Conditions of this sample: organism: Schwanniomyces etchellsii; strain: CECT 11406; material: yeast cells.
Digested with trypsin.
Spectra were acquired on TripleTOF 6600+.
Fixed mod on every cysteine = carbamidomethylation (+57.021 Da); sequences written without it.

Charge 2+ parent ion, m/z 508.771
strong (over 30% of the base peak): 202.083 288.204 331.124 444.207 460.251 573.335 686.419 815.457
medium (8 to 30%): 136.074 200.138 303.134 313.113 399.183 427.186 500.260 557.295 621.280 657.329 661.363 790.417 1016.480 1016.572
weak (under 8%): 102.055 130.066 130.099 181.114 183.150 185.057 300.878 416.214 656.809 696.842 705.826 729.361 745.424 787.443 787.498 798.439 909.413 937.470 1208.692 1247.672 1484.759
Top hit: SNEILGDLR
Posterior probability: 99%
Elemental formula: C42H73N13O16
Backbone bonds with an ion: 5 of 8
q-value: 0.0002
Neutral mass: 1015.527 Da
Interpreted peaks: 102.06 [imm(E)], 185.06 [b2-NH3], 202.08 [b2], 288.20 [y2], 303.13 [a3], 313.11 [b3-H2O], 331.12 [b3], 416.21 [a4], 427.19 [b4-NH3], 444.21 [b4], 460.25 [y4], 500.26 [p-NH3(2+)], 557.30 [b5], 573.34 [y5], 686.42 [y6], 798.44 [y7-NH3], 815.46 [y7]